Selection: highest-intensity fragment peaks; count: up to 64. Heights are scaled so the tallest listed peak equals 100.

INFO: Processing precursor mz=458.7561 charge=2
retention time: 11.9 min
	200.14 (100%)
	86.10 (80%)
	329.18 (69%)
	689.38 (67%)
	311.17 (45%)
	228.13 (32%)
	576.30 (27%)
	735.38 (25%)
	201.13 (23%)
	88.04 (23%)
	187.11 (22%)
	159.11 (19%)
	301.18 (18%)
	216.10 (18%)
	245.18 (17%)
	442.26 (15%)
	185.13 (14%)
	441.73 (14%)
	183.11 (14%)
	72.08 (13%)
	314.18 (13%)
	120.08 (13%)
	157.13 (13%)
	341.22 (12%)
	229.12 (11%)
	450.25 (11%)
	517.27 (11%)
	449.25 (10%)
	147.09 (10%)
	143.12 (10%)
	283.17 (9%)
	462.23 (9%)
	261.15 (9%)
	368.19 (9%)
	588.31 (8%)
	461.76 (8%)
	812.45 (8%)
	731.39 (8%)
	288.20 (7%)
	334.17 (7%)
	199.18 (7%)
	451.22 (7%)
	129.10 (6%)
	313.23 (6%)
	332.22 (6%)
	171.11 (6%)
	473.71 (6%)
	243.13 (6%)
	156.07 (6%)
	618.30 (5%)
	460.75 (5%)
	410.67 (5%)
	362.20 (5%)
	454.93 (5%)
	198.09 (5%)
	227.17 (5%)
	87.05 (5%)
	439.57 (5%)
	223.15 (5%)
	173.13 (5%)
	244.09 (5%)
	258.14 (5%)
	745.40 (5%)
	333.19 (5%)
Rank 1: NLIDVTNK
Confidence in the match: 80%
Measured neutral mass: 915.498 Da
Matched peaks: 200.14 [a2], 86.10 [imm(L/I)], 689.38 [y6], 228.13 [b2], 576.30 [y5], 88.04 [imm(D)], 72.08 [imm(V)], 341.22 [b3], 450.25 [precursor-NH3++], 129.10 [y1-H2O], 313.23 [a3], 362.20 [y3], 87.05 [a1]

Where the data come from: Material from Methylotuvimicrobium alcaliphilum 20Z was analysed. The enzyme used for digestion was trypsin. What were the spectra measured on? 6550 iFunnel Q-TOF LC/MS.